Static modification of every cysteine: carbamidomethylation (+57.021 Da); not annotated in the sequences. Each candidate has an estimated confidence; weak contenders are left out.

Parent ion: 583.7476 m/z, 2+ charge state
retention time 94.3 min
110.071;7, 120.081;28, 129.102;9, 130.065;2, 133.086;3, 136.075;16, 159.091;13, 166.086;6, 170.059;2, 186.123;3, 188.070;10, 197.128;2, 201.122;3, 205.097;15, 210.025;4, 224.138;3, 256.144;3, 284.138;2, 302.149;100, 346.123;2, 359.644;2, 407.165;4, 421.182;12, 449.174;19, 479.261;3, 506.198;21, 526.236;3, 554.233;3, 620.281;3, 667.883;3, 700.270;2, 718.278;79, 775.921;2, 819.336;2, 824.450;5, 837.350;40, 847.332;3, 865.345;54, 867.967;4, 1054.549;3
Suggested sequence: (pyro)-QAEHGPDFPW, 0.99
Formula: C55H67N13O16 | Theoretical neutral mass: 1165.4829 Da | Bond coverage: 5 of 9 | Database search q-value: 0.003 | Organism: Homo sapiens
Fragment ions: Imm-H (110.071) | Imm-F (120.081) | Imm-W (159.091) | y1 (205.097) | y2-H2O (284.138) | y2 (302.149) | b7++ (359.644) | int(HGPD) (407.165) | a4 (421.182) | b4 (449.174) | b5 (506.198) | b7-H2O (700.270) | b7 (718.278) | a8 (837.350) | b8-H2O (847.332) | b8 (865.345)

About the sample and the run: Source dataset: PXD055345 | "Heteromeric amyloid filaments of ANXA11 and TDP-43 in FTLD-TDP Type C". Sample: Homo sapiens. Recorded for this sample: material: prefrontal cortex, sarkosyl-insoluble filament extract; clinical group: FTLD-TDP type C; extract: sarkosyl-insoluble, chymotrypsin digest; fraction: 2. Enzymatic digestion was performed using chymotrypsin. Fragmentation by HCD; spectra measured on Q Exactive Plus.